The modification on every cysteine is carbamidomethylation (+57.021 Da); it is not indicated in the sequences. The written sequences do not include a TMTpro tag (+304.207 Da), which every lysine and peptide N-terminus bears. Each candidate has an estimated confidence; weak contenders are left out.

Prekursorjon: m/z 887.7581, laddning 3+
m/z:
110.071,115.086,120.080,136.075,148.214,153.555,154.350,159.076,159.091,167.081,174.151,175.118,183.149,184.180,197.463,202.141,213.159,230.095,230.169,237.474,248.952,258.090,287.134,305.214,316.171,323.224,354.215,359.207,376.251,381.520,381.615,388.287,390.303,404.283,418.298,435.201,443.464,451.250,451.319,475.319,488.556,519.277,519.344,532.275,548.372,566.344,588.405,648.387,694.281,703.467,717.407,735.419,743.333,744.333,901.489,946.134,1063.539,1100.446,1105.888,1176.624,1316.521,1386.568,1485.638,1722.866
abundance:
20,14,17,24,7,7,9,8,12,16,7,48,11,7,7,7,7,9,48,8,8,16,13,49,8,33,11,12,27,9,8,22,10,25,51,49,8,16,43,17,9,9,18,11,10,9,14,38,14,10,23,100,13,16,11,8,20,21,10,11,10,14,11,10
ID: LTESPCALVASQYGWSGN(deam)MER
Match probability: 98%
Mods: deamidation on N18; Precursor error: -0.4 ppm; Bonds covered: 11 of 20; From protein: Endoplasmin (Hsp90b1, P08113); Residues: 640-660; Taxon: Mus musculus
Assigned peaks: imm(Y) 136.075 | int AS 159.076 | imm(W) 159.091 | y1 175.118 | int LV 213.159 | int PC-CO 230.095 | int PC 258.090 | y2-NH3 287.134 | whole tag 305.214 | a1 390.303 | b1 418.298 | y3 435.201 | b2 519.344 | b3 648.387 | y6 694.281 | b4-H2O 717.407 | b4 735.419 | b7 1063.539 | y9 1100.446 | b8 1176.624 | y12 1386.568 | y13 1485.638

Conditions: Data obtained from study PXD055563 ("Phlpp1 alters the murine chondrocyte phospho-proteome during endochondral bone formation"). Material from Mus musculus was analysed. Recorded for this sample: material: chondrocytes; extract: total protein (unenriched); fraction: 03. Peptides were produced with trypsin as the protease. Measured on Orbitrap Fusion Lumos.